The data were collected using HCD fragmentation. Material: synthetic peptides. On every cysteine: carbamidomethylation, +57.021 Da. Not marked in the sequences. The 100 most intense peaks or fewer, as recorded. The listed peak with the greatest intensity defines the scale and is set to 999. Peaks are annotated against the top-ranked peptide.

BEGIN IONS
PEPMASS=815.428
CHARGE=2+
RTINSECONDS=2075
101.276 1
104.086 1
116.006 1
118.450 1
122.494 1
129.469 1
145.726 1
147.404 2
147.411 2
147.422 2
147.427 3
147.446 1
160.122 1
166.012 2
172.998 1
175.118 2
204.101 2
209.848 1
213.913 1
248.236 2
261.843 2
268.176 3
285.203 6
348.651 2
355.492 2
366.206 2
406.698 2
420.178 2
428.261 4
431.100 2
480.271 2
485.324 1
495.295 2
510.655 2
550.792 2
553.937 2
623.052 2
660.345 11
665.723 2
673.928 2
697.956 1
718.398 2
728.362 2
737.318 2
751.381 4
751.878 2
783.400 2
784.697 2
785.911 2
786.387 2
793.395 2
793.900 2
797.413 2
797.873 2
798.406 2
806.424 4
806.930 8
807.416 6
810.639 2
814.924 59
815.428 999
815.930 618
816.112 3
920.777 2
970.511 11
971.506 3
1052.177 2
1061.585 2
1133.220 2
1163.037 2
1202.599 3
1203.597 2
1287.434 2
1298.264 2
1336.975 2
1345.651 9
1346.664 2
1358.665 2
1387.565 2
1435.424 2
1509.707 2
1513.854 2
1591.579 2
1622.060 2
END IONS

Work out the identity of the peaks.
175.12 (y1+), 428.26 (y4+), 970.51 (y8+), 1345.65 (y11+), 751.38 (y12++), 285.20 (b2+), 660.35 (b5+), 1202.60 (b9+), 728.36 (b12++), 268.18 (b2-NH3+), 806.42 (precursor-H2O++), 815.43 (precursor++), 751.88 (y12++ 13C), 815.93 (precursor++ 13C), 971.51 (y8+ 13C), 1203.60 (b9+ 13C), 1346.66 (y11+ 13C)

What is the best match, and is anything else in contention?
{"KRPYDNWLEGVPR": "high"}

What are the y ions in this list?
y1, y4, y8, y11 and y12.